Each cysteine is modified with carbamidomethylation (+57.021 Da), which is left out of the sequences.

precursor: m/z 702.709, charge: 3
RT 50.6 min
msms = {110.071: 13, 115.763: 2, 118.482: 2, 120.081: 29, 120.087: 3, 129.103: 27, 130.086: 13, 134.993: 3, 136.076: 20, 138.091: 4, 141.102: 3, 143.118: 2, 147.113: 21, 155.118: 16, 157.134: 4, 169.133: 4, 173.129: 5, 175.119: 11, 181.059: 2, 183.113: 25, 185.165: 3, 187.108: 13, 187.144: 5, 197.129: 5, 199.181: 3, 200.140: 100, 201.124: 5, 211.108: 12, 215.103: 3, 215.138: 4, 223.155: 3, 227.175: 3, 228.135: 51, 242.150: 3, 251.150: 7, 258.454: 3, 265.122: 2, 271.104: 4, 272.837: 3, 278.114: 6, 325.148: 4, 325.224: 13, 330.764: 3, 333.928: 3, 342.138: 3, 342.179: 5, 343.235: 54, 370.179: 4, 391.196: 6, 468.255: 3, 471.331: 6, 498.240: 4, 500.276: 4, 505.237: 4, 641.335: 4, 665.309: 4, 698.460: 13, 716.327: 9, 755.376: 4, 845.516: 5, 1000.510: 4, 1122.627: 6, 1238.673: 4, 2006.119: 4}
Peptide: NLNYLHLDYNFNLKPVK selected as M+1
How sure: highly likely
Monoisotopic mass: 2104.1106 Da
From protein: Pre-mRNA-processing-splicing factor 8 (PRPF8, Q6P2Q9)
Protein's organism: Homo sapiens
Observed mass: 2105.105 Da (M+1 peak)
Order taken from the database: N1-L2, L5-H6, L7-D8, Y9-N10, N12-L13, P15-V16
Interpreted peaks:
147.113: y1
343.235: y3
471.331: y4
698.460: y6
845.516: y7
1122.627: y9
228.135: b2
342.179: b3
505.237: b4
755.376: b6
129.103: y1-H2O
130.086: y1-NH3
325.224: y3-H2O
211.108: b2-NH3
325.148: b3-NH3
200.140: a2
169.133: internal PV-CO
197.129: internal PV
223.155: internal LH-CO
251.150: internal LH
278.114: internal NY
391.196: internal LNY
110.071: Imm-H
120.081: Imm-F
136.076: Imm-Y

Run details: In terms of species, the sample is from Homo sapiens. Protein digestion was performed with trypsin. Fragmentation used: HCD.